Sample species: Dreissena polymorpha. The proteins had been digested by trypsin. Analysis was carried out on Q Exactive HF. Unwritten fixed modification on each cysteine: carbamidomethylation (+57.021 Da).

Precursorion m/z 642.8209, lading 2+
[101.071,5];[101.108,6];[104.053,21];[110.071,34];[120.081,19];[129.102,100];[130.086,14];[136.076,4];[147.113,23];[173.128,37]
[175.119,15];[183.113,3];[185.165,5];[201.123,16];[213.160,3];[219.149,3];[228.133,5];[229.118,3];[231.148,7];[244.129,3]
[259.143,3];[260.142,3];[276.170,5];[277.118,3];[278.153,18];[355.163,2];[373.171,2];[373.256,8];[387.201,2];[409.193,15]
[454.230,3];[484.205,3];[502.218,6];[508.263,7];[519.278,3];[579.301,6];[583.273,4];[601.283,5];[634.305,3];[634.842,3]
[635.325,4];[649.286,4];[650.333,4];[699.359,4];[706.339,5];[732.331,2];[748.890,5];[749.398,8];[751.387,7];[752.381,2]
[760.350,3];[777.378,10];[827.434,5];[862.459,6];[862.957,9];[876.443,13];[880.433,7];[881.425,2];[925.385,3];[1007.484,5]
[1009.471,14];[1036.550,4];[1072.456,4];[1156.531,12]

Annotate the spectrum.
147.11 y1
278.15 y2
409.19 y3
508.26 y4
579.30 y5
650.33 y6
751.39 y7
880.43 y8
1009.47 y9
1156.53 y10
276.17 b2
706.34 b6
777.38 b7
876.44 b8
1007.48 b9
129.10 y1-H2O
130.09 y1-NH3
260.14 y2-H2O
259.14 b2-NH3
387.20 b3-H2O
760.35 b7-NH3
101.11 a1
634.31 precursor-NH3++
244.13 TAA internal
373.17 ETAA internal
104.05 imm M
120.08 imm F

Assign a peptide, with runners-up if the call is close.
KFEETAAVMMK (confident)

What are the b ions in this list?
b2, b6, b7, b8 and b9.

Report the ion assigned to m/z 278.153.
You are looking at y2 at m/z 278.153, which corresponds to the last 2 residues (MK), charge 1+.

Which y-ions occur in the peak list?
y1, y2, y3, y4, y5, y6, y7, y8, y9 and y10.

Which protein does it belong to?
Sushi domain-containing protein (DPMN_063350, A0A9D4CB96), residues 159 to 169 (not unique: other genes encoding it, 7).